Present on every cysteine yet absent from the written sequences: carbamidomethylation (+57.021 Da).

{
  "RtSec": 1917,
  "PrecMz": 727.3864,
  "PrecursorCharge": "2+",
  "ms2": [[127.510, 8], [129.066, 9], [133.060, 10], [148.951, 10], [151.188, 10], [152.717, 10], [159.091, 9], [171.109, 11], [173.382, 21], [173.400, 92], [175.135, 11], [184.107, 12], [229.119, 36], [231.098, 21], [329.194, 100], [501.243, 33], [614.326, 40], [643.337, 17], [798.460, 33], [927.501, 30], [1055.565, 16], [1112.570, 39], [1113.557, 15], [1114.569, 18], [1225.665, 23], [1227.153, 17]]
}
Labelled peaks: {"b2": 229.12, "y3": 329.19, "y5": 501.24, "y6": 614.33, "y8": 798.46, "y9": 927.50, "y10": 1055.57, "y11": 1112.57, "y12": 1225.67}
First choice: VELGQEALLGDPGR (0.99)
Mods: none | Molecular formula: C62H104N18O22 | Calculated monoisotopic mass: 1452.7573 Da | Precursor mass error: +0.7 ppm | Matched intensity: 54% | Backbone bonds with an ion: 8 of 13 | Protein: Acyl-CoA dehydrogenase (mmgC1, A0A0D8FYY9) | Protein positions: 214-227 | Protein's organism: Ferrimicrobium acidiphilum | Measured neutral mass: 1452.758 Da | Residues whose order the peaks leave open: V1-E2, A7-L8, G10-D11, P12-R14

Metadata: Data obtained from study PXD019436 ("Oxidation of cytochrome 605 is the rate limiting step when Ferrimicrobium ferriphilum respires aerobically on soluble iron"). Sample organism: Ferrimicrobium acidiphilum DSM 19497. The sample: run type: fraction series; strain: DSM 19497; material: cells; fraction: basic reverse phase fraction 07. The protein sample was treated with trypsin for digestion. Spectra from Orbitrap Fusion, fragmentation method HCD.